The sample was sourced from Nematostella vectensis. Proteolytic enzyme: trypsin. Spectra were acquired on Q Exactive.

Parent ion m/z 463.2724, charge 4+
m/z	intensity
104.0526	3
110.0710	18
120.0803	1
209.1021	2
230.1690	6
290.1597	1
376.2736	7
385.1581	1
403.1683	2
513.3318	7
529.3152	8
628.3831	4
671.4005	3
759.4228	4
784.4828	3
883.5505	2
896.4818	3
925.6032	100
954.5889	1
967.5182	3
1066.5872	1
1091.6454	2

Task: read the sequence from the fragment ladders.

The precursor ion (m/z 463.2724, charge 4+) has a neutral mass of 1849.060 Da.

y ions in order from the C-terminus, measured from water plus a proton (19.018):
y1 376.2736: +357.2558 = K(+229.16)
y2 513.3318: +137.0582 = H
y4 671.4005: +158.0687 = maybe A + S, or G + T; order not shown
y5 784.4828: +113.0823 = L/I
y6 883.5505: +99.0677 = V
y7 954.5889: +71.0384 = A
y8 1091.6454: +137.0565 = H
Step from the final y ion to the whole peptide (MH+): 758.42 = residues not identified by this step

The b ions, taken from the N-terminus, build up from a proton (1.007):
b 529.3152: +528.3079 = maybe L/I + W, after taking off the terminal +229.16; order not shown
b 628.3831: +99.0679 = V
b 759.4228: +131.0397 = M
b 896.4818: +137.0590 = H
b 967.5182: +71.0364 = A
b 1066.5872: +99.0690 = V

That gives {528.3079}VMHAVL{158.0687}HK[+229.1629]; these steps do not settle the rest. Each L may be isoleucine.

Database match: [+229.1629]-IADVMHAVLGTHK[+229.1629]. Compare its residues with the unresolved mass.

528.3079 = [+229.1629]-IAD (calculated 528.311)
158.0687 = GT (calculated 158.069)
Whole peptide: calculated 1849.065 Da, measured 1849.060.

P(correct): 99%
Marked peaks: 376.27 is y1, 513.33 is y2, 671.40 is y4, 784.48 is y5, 883.55 is y6, 954.59 is y7, 1091.65 is y8, 529.32 is b3, 628.38 is b4, 759.42 is b5, 896.48 is b6, 967.52 is b7, 1066.59 is b8, 104.05 is immonium M, 110.07 is immonium H, 230.17 is intact tag